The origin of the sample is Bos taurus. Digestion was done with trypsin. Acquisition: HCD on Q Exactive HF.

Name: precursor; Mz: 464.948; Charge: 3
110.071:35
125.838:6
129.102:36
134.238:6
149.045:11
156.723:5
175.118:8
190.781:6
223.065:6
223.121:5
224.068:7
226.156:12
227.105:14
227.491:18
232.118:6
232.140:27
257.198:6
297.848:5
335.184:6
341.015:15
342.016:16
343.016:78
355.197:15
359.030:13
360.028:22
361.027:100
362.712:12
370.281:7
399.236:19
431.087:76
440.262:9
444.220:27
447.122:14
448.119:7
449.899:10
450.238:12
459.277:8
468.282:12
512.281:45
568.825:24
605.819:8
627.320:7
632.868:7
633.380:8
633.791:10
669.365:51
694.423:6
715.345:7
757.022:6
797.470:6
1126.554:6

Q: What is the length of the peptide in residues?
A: The peptide is 12 residues long.

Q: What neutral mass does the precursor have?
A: It comes to 1391.822 Da, via (m/z − 1.00728) × 3.

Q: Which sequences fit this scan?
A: KKLPEKPKPN(+0.98)GR
Confidence in the match: very high, 98%

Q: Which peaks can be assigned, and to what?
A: 669.365 (y6) | 512.281 (y9²⁺) | 129.102 (b2²⁺) | 232.140 (y2) | 444.220 (y4) | 568.825 (y10²⁺) | 399.236 (y7²⁺) | 355.197 (internal-PEK) | 468.282 (internal-KLPE) | 175.118 (y1) | 459.277 (p-NH3³⁺) | 370.281 (b3) | 632.868 (y11²⁺) | 257.198 (b2) | 797.470 (y7) | 335.184 (y6²⁺)